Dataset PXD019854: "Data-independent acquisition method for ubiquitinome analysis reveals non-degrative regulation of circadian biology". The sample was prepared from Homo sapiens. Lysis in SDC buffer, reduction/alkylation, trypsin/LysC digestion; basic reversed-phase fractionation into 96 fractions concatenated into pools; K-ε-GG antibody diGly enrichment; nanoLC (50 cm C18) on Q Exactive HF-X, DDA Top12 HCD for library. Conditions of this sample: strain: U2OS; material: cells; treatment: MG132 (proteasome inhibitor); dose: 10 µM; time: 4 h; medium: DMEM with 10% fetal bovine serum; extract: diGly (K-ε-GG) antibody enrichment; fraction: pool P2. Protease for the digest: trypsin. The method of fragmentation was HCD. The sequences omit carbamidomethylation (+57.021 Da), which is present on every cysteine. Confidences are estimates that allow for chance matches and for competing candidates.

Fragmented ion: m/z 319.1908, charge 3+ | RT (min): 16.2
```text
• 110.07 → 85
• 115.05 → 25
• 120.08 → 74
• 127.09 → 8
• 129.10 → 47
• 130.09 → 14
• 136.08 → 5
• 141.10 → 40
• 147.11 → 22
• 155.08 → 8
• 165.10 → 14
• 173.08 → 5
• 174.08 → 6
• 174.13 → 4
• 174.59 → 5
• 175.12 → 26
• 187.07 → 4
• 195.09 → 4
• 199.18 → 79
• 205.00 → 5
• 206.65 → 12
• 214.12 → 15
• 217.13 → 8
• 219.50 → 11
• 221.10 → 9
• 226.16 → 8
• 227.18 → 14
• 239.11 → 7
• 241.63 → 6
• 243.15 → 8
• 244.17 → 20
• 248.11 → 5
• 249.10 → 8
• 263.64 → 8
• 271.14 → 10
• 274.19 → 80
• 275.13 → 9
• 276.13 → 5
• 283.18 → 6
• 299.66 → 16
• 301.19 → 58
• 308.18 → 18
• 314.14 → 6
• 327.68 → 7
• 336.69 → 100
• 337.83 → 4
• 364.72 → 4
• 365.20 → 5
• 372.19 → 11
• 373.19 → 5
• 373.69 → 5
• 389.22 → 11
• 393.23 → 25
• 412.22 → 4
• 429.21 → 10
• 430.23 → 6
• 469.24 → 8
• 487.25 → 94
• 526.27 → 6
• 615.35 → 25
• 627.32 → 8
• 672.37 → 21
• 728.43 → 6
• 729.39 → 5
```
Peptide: LLK[GG]GEGPK
Certainty: 99%
Could also be: -
Modifications: a diglycine remnant of ubiquitin on K3; Formula: C42H74N12O13; Intensity explained: 33%; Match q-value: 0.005; Measured neutral mass: 954.551 Da
Interpreted peaks: {"y1": 147.11, "y2": 244.17, "y3": 301.19, "y4": 430.23, "y5": 487.25, "y6": 729.39, "y6++": 365.20, "b2": 227.18, "y1-H2O": 129.10, "y1-NH3": 130.09, "y3-H2O": 283.18, "y4-H2O": 412.22, "y5-H2O": 469.24, "b3-H2O++": 226.16, "a2": 199.18, "int. K[GG]GE": 429.21}